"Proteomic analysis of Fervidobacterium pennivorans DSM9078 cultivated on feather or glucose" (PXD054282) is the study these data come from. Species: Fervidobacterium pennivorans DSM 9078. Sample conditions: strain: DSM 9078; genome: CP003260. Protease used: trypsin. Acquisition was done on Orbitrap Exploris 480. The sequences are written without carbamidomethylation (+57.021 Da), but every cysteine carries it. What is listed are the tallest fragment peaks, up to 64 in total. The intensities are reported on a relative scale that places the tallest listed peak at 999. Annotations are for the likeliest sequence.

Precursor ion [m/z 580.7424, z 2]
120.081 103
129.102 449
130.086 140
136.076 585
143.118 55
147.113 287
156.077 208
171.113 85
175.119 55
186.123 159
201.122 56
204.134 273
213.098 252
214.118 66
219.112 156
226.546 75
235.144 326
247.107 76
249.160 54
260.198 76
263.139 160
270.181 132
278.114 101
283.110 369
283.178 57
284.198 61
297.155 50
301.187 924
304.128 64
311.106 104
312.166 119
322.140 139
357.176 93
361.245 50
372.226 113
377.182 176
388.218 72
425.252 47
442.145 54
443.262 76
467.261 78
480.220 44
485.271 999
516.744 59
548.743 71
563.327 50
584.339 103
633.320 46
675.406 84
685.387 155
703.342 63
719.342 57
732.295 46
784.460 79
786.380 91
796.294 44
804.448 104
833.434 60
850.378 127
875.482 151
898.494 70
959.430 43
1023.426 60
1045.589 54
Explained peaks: {"147.113": "y1 +K", "204.134": "y2 +G", "301.187": "y3 +P", "372.226": "y4 +A", "443.262": "y5 +A", "719.342": "y7 +EM(ox)", "850.378": "y8 +M", "311.106": "b2 +M(ox)Y", "442.145": "b3 +M", "129.102": "y1-H2O", "130.086": "y1-NH3", "186.123": "y2-H2O", "283.178": "y3-H2O", "786.380": "y8-CH4SO", "247.107": "b2-CH4SO", "796.294": "b7-CH4SO", "283.110": "a2", "548.743": "parent-CH4SO^2+", "297.155": "internal AAPG", "136.076": "Imm-Y"}
Peptide call: M(ox)YMEM(ox)AAPGK - likely; or M(ox)YM(ox)EMAAPGK - unlikely
Same sequence; the site is what is uncertain.
Measured neutral mass: 1159.470 Da
Probable co-eluting peptide: VYNVTVPPSGK (2+), giving b2 263.139, b3 377.182, y4 388.218, y5 485.271, y6 584.339, y7 685.387, y8 784.460, y9 898.494